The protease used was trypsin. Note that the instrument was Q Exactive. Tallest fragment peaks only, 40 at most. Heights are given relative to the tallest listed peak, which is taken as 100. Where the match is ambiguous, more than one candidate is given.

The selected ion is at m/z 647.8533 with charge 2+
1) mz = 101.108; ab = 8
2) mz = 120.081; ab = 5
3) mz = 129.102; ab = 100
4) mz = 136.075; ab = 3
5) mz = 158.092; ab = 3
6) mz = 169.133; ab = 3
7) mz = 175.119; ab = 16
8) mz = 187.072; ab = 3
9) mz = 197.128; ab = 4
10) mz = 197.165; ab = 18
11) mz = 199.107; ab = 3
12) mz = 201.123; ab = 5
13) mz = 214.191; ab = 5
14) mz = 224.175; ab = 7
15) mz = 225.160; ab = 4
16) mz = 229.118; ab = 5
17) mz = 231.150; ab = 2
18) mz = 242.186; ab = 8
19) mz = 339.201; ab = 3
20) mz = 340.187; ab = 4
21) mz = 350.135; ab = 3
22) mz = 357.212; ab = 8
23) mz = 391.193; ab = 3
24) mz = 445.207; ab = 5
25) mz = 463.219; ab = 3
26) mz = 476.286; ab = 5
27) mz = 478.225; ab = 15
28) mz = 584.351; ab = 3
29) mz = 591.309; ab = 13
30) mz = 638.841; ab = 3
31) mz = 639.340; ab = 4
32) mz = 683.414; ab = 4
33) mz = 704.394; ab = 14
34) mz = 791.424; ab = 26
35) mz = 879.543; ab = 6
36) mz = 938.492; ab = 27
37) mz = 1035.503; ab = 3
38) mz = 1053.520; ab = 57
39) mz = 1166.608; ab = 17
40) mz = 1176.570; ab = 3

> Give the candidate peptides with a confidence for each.
KIDFSLISSER 99%

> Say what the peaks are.
  175.119 y1
  391.193 y3
  478.225 y4
  791.424 y7
  938.492 y8
  1053.520 y9
  1166.608 y10
  242.186 b2
  357.212 b3
  591.309 b5
  704.394 b6
  158.092 y1-NH3
  1035.503 y9-H2O
  224.175 b2-H2O
  225.160 b2-NH3
  339.201 b3-H2O
  340.187 b3-NH3
  101.108 a1
  214.191 a2
  638.841 prec-H2O²⁺
  639.340 prec-NH3²⁺
  201.123 internal SL
  229.118 internal ID
  350.135 internal DFS
  463.219 internal IDFS
  120.081 immonium F

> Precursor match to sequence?
Theoretical m/z 647.8537; mass error -0.6 ppm.

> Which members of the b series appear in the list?
b2, b3, b5 and b6.

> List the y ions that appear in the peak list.
y1, y3, y4, y7, y8, y9 and y10.